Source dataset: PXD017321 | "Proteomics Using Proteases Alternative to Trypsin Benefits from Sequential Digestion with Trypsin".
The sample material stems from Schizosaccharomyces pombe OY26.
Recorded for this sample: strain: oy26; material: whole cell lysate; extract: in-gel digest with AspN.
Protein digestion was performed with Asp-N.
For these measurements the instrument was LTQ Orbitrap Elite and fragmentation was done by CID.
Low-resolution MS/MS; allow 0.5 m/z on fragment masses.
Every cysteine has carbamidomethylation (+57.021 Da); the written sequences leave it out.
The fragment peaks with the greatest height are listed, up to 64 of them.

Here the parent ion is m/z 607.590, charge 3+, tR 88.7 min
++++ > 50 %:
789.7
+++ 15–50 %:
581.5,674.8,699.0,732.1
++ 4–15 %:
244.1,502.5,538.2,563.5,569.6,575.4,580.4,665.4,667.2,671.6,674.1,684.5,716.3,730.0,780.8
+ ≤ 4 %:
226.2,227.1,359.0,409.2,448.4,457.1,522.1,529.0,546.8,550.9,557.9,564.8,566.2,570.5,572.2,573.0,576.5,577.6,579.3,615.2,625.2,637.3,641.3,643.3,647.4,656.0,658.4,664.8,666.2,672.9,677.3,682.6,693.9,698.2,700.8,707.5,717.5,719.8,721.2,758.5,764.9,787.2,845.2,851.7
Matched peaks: {"y13 2+": 789.7, "y10 2+": 581.5, "y12 2+": 732.1, "b2": 244.1, "y6": 716.3, "y5": 579.3}
Rank 1: DQDDWSAWTHMKAET, probability 99%
Modified residues: none
Formula: C78H109N21O28S
Calculated monoisotopic mass: 1819.7472 Da
Intensity explained: 42%
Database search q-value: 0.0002
From protein: Enolase 1-1 (eno101, P40370)
Protein's organism: Schizosaccharomyces pombe
Order not fixed by the main ion series: D1-Q2, D4-W5, S6-T9, M11-T15